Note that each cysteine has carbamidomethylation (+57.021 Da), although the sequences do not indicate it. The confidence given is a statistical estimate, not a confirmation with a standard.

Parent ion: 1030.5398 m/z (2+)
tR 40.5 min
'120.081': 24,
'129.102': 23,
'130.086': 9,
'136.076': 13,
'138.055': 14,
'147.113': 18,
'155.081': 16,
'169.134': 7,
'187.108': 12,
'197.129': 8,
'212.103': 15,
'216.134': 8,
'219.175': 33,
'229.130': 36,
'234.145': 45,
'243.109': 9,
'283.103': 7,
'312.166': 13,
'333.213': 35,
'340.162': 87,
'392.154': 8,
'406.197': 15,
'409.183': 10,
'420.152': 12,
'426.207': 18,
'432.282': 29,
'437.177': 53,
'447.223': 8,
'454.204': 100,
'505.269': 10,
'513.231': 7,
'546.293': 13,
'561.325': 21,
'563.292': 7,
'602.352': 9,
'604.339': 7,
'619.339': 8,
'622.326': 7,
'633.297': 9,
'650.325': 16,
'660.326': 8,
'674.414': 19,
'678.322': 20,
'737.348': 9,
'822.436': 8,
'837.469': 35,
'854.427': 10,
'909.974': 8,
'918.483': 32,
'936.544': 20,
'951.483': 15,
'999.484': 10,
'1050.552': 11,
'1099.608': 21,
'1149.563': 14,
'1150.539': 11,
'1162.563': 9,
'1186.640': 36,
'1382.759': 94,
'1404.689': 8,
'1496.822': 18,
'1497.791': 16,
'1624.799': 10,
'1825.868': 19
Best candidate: (pyro)-QLPGGQNPVSYVYLEVVSK
Reliability: 99%
PTMs: cyclisation to pyroglutamate on the N-terminus
Chemical formula: C95H146N22O29
Calculated monoisotopic mass: 2059.0626 Da
Precursor mass error: +1.2 ppm
Share of listed intensity explained: 62%
Source protein: Complement C5 (C5, P01031)
Protein positions: 91-109
Protein's organism: Homo sapiens
Neutral mass: 2059.065 Da
Residues the ladder does not order: Q1-L2, P3-N7, P8-V9
Fragment annotation:
y1+: 147.113
y2+: 234.145
y3+: 333.213
y4+: 432.282
y5+: 561.325
y6+: 674.414
y7+: 837.469
y8+: 936.544
y9+: 1099.608
y10+: 1186.640
y12+: 1382.759
y17++: 918.483
b7+: 678.322
y1-H2O+: 129.102
y1-NH3+: 130.086
y2-H2O+: 216.134
y17-NH3++: 909.974
a2+: 197.129
a7+: 650.325
internal PGG: 212.103
internal GGQ: 243.109
internal QNP: 340.162
internal YLE: 406.197
internal YVY: 426.207
internal PVSY: 447.223
internal PGGQN: 454.204
internal VYLE: 505.269
internal PVSYV: 546.293
imm. Y: 136.076

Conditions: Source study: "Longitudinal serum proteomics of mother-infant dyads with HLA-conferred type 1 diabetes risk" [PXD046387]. Origin (species): Homo sapiens. Experimental condition: material: cord blood serum; clinical group: HLA-conferred type 1 diabetes risk; time: birth. Digestion enzyme: trypsin. For these measurements the instrument was Q Exactive HF and fragmentation was done by HCD.